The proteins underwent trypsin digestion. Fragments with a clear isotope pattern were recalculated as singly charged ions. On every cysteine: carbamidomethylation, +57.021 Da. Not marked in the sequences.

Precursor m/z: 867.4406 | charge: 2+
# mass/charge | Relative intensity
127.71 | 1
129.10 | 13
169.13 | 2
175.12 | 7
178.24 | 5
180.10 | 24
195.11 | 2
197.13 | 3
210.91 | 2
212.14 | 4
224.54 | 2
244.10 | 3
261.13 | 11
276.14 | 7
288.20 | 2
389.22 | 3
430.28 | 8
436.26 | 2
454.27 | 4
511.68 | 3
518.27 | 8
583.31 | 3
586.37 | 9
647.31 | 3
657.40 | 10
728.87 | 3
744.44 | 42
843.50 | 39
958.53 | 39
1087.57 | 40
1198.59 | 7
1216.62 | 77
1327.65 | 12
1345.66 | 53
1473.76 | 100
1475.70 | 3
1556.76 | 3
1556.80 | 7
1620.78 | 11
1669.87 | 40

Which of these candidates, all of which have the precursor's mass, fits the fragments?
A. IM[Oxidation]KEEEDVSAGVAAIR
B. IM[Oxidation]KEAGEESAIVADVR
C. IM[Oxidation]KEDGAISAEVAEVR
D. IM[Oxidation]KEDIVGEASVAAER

A, peptide IM[Oxidation]KEEEDVSAGVAAIR. Matched b and y ions per candidate: 17 for A, 8 for B, 8 for C and 8 for D.

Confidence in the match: 99%
Matched peaks:
* 175.12 = y1
* 197.13 = b2-CH4SO
* 261.13 = b2
* 276.14 = internal M[Oxidation]K
* 288.20 = y2
* 389.22 = b3
* 430.28 = y4
* 454.27 = b4-CH4SO
* 518.27 = b4
* 583.31 = b5-CH4SO
* 586.37 = y6
* 647.31 = b5
* 657.40 = y7
* 728.87 = y14-NH3 2+
* 744.44 = y8
* 843.50 = y9
* 958.53 = y10
* 1087.57 = y11
* 1216.62 = y12
* 1327.65 = y13-H2O
* 1345.66 = y13
* 1473.76 = y14
* 1556.80 = y15-CH4SO
* 1620.78 = y15